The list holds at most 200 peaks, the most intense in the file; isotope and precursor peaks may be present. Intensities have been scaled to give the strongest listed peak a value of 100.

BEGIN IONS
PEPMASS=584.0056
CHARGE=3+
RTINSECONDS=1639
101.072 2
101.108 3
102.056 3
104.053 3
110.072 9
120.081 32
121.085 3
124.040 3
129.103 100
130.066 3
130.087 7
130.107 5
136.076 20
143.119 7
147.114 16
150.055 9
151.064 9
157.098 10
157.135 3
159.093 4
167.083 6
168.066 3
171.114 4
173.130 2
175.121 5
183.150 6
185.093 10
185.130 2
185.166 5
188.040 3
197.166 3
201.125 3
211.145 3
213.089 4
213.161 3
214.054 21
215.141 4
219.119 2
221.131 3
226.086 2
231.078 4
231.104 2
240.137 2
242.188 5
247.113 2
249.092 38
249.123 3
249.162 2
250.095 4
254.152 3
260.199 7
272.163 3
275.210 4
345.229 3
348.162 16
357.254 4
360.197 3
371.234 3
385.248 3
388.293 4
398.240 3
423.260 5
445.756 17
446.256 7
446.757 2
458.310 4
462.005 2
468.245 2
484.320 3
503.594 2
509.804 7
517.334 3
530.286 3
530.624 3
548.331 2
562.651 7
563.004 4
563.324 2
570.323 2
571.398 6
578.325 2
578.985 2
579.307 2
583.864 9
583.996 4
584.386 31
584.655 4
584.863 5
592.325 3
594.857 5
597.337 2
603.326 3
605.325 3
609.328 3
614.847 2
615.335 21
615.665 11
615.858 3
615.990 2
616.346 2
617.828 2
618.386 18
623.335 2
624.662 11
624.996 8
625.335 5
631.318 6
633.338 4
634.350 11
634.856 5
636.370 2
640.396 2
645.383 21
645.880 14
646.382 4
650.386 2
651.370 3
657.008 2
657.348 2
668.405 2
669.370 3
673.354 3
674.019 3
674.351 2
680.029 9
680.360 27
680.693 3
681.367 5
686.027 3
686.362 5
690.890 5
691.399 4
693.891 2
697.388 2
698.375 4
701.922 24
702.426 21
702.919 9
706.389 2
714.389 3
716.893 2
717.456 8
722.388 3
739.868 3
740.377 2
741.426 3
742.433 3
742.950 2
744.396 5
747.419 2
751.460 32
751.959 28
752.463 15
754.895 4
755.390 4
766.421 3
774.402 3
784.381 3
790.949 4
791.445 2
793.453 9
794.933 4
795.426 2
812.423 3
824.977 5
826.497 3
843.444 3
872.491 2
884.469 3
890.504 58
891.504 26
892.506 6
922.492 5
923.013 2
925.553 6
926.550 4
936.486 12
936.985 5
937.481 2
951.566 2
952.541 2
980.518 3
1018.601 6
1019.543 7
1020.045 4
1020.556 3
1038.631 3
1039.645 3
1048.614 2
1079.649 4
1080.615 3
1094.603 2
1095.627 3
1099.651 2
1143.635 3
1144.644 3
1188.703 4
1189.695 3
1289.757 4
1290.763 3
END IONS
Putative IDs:
- TM[Oxidation]VLTGLKPLGAEYLK: 99%
Calculated monoisotopic mass: 1748.9746 Da | Precursor error: +11.6 ppm | Intensity explained: 49% | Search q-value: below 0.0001 | Protein match: Oligopeptidase F (DEACI_1797, A0A8S0WN92) | Protein positions: 324-339 | Stretches of unproven order: G6-L7, G11-E13
Marked peaks:
* 129.103 = y1-H2O
* 890.504 = y8
* 249.092 = b2
* 751.460 = y14^2
* 751.959 = y14^2 isotope
* 680.360 = y6
* 891.504 = y8 isotope
* 701.922 = y13^2
* 702.426 = y13^2 isotope
* 645.383 = y12^2
* 136.076 = imm Y
* 445.756 = y8^2
* 147.114 = y1
* 348.162 = b3
* 752.463 = y14^2 2nd isotope
* 645.880 = y12^2 isotope
* 185.093 = b2-CH4SO
* 793.453 = y7
* 130.087 = y1-NH3
* 446.256 = y8^2 isotope
* 260.199 = y2
* 509.804 = y9^2
* 1018.601 = y9
* 631.318 = PLGAEY internal
* 892.506 = y8 2nd isotope
* 130.107 = y1-H2O isotope
* 423.260 = y3
* 681.367 = y6 isotope
* 824.977 = y15^2
* 594.857 = y11^2
* 242.188 = y2-H2O
* 1188.703 = y11
* 1289.757 = y12
* 231.078 = b2-H2O
* 250.095 = b2 isotope
* 646.382 = y12^2 2nd isotope
* 102.056 = imm E
* 385.248 = LTGL internal
* 104.053 = imm M
* 272.163 = LTG internal
* 714.389 = b7-H2O
* 254.152 = LTG-H2O internal
* 1290.763 = y12 isotope
* 371.234 = VLTG internal
* 101.108 = imm K
* 360.197 = M[Oxidation]VL internal
* 872.491 = y8-H2O
* 742.950 = y14-NH3^2
* 578.325 = prec-NH3^3
* 446.757 = y8^2 2nd isotope
* 668.405 = b7-CH4SO
* 636.370 = y12-H2O^2

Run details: Species of origin: Acididesulfobacillus acetoxydans. The sample: strain: DSM 29876; material: cells; medium: anoxic basal medium with glycerol and yeast extract; time: mid-exponential phase; treatment: nitrate as electron acceptor (20 mM nitrate). The proteins were cleaved with trypsin. Instrument = Orbitrap Exploris 480; fragmentation = HCD.